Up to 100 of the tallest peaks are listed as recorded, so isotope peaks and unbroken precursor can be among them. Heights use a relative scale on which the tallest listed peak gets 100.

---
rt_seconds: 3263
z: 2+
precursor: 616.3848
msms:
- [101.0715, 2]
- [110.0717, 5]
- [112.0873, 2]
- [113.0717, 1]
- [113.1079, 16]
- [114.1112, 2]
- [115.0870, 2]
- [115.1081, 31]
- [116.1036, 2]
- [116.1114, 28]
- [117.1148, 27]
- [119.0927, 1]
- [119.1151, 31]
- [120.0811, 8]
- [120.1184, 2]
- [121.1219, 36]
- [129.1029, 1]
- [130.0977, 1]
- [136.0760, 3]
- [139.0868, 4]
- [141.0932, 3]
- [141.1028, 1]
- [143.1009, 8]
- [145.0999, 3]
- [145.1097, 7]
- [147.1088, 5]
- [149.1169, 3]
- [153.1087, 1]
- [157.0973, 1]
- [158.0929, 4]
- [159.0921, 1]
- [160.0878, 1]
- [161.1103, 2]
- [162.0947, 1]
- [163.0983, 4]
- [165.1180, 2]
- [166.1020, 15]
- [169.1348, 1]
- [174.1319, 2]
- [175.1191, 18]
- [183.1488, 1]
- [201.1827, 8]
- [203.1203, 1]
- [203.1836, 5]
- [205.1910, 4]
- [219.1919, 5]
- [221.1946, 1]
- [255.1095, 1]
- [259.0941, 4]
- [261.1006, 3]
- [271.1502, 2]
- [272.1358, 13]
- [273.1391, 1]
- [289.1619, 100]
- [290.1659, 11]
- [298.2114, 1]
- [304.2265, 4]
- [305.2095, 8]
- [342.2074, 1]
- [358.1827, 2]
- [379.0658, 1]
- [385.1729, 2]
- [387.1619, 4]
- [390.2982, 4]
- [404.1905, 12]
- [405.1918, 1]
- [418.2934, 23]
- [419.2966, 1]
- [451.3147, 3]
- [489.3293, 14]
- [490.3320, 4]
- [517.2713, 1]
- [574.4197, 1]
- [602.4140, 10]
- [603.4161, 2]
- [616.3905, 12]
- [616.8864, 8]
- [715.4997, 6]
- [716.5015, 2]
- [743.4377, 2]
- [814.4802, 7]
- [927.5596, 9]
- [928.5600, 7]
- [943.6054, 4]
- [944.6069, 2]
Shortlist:
1. [+304.2054]-LALLIN[+0.9840]NR, 0.99
Elemental formula: C48[13C]7H98N15[15N]O15
Calculated mass: 1230.7603 Da
Intensity explained: 72%
Backbone bonds with an ion: 7 of 7
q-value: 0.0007
Source protein: Caspase-a (A0A2D0VKA1)
Species: Ctenopharyngodon idella
Neutral mass: 1230.755 Da
Fragment ions: [(112.0873, "imm R-NH3"), (113.1079, "reporter"), (114.1112, "reporter"), (115.1081, "reporter"), (116.1036, "reporter"), (116.1114, "reporter"), (117.1148, "reporter"), (119.1151, "reporter"), (120.1184, "reporter"), (121.1219, "reporter"), (158.0929, "y1-NH3"), (175.1191, "y1"), (271.1502, "y2-H2O"), (272.1358, "y2-NH3"), (273.1391, "y2-NH3 isotope"), (289.1619, "y2"), (290.1659, "y2 isotope"), (298.2114, "int ALL"), (305.2095, "cleaved tag"), (387.1619, "y3-NH3"), (390.2982, "a1"), (404.1905, "y3"), (405.1918, "y3 isotope"), (418.2934, "b1"), (419.2966, "b1 isotope"), (489.3293, "b2"), (490.3320, "b2 isotope"), (517.2713, "y4"), (574.4197, "a3"), (602.4140, "b3"), (603.4161, "b3 isotope"), (715.4997, "b4"), (716.5015, "b4 isotope"), (743.4377, "y6"), (814.4802, "y7"), (943.6054, "b6"), (944.6069, "b6 isotope")]

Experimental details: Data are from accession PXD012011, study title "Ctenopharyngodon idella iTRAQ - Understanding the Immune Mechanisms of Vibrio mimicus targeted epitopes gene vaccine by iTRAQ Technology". The sample is from Ctenopharyngodon idella. Enzyme: trypsin. MS used: Q Exactive.